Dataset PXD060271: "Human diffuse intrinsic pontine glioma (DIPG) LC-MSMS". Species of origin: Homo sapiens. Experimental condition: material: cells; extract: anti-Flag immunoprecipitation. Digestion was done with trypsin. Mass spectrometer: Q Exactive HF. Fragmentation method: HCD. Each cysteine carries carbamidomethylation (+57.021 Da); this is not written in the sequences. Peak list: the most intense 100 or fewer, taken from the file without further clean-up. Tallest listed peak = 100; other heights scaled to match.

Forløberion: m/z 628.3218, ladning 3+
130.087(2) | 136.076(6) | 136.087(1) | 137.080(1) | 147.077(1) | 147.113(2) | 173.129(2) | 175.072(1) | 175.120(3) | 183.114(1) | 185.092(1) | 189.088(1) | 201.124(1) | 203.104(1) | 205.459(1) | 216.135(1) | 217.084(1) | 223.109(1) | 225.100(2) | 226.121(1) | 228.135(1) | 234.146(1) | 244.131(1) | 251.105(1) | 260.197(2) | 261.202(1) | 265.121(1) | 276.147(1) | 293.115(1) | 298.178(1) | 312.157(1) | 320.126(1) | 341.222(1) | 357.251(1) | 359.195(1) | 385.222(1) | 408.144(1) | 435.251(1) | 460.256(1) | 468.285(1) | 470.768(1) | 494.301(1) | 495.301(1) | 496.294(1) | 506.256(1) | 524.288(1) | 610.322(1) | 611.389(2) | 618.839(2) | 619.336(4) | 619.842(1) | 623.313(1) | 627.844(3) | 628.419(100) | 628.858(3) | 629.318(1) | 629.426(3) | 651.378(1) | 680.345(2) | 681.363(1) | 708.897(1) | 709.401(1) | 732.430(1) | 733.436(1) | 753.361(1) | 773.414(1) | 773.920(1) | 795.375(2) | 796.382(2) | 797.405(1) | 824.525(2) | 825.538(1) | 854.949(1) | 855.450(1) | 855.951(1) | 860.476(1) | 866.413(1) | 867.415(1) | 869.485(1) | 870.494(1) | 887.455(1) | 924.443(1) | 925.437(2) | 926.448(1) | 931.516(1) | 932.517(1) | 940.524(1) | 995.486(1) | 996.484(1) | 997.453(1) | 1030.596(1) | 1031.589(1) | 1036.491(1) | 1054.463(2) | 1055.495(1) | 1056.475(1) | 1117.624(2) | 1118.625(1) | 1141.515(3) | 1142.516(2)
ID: SSYEDYADKPLEKPLK
Match probability: 0.99
Modified residues: none
Elemental formula: C85H131N19O29
Share of listed intensity explained: 12%
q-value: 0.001
Protein's organism: Homo sapiens
Neutral mass: 1881.944 Da
Residues the ladder does not order: Y6-K9, P10-K13
Fragment assignments:
147.113 y1+
260.197 y2+
357.251 y3+
824.525 y7+
651.378 y11++
708.897 y12++
773.414 y13++
854.949 y14++
175.072 b2+
130.087 y1-NH3+
320.126 b3-H2O+
147.077 a2+
408.144 int(YED)
468.285 int(KPLE)
136.076 imm. Y
137.080 imm. Y iso1
261.202 y2+ iso1
709.401 y12++ iso1
773.920 y13++ iso1
855.450 y14++ iso1
855.951 y14++ iso2